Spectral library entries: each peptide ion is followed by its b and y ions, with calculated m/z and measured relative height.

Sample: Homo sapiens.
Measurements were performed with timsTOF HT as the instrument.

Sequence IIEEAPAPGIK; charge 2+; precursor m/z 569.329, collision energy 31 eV
227.175=5% <b2>
317.218=7% <y3>
356.218=8% <b3>
414.271=27% <y4>
485.261=10% <b4>
485.308=19% <y5>
556.298=19% <b5>
582.361=86% <y6>
653.350=9% <b6>
653.398=59% <y7>
724.388=6% <b7>
782.441=36% <y8>
878.462=8% <b9>
911.483=100% <y9>
991.546=6% <b10>
1024.567=20% <y10>

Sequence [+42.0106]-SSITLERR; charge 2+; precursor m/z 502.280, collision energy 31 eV
217.082=65% <b2>
330.166=23% <b3>
431.214=46% <b4>
573.347=100% <y4>
674.394=57% <y5>
787.478=22% <y6>

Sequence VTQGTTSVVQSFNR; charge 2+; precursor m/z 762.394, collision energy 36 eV
289.162=77% <y2>
386.203=44% <b4>
436.230=39% <y3>
523.262=55% <y4>
588.299=73% <b6>
651.321=51% <y5>
675.331=44% <b7>
750.389=52% <y6>
774.399=62% <b8>
849.458=56% <y7>
873.468=24% <b9>
936.490=100% <y8>
1001.526=34% <b10>
1037.537=25% <y9>
1138.585=46% <y10>
1195.607=65% <y11>
1235.627=39% <b12>
1323.665=34% <y12>

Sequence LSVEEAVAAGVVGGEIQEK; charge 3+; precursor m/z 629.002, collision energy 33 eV
430.230=77% <y8++>
517.298=66% <y4>
629.314=48% <b6>
646.341=52% <y5>
703.362=44% <y6>
728.383=64% <b7>
760.384=78% <y7>
799.420=100% <b8>
859.452=34% <y8>
870.457=35% <b9>
927.478=54% <b10>
1026.547=71% <b11>
1086.579=44% <y11>
1157.616=41% <y12>

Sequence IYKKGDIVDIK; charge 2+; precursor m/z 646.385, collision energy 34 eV
260.197=75% <y2>
375.224=42% <y3>
533.345=100% <b4>
587.376=57% <y5>
705.393=23% <b6>
759.425=44% <y7>
887.520=38% <y8>
1015.615=52% <y9>
1032.572=36% <b9>
1145.656=65% <b10>
1178.678=50% <y10>

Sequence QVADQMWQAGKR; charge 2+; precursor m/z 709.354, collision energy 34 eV
299.171=96% <b3>
414.198=91% <b4>
559.331=100% <y5>
673.297=74% <b6>
745.410=49% <y6>
876.451=46% <y7>
987.435=18% <b8>
1004.509=42% <y8>
1119.536=30% <y9>

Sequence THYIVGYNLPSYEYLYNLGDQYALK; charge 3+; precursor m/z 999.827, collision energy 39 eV
402.177=66% <b3>
474.732=90% <b8++>
494.297=27% <y4>
614.330=50% <b5>
649.343=89% <y11++>
671.351=34% <b6>
730.875=100% <y12++>
737.383=41% <y6>
769.370=52% <b13++>
794.404=85% <y7>
795.396=82% <y13++>
834.414=59% <b7>
850.901=83% <b14++>
907.443=74% <b15++>
907.488=52% <y8>
948.457=42% <b8>
968.970=64% <y16++>
1021.531=54% <y9>
1045.997=59% <b17++>
1061.542=39% <b9>
1102.539=88% <b18++>
1184.595=59% <y10>
1245.626=28% <b11>
1297.679=67% <y11>
1408.690=22% <b12>
1537.732=59% <b13>

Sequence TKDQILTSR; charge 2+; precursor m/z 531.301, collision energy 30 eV
230.150=100% <b2>
363.199=88% <y3>
473.235=85% <b4>
476.283=38% <y4>
586.320=69% <b5>
589.367=45% <y5>
717.425=94% <y6>
832.452=75% <y7>
960.547=39% <y8>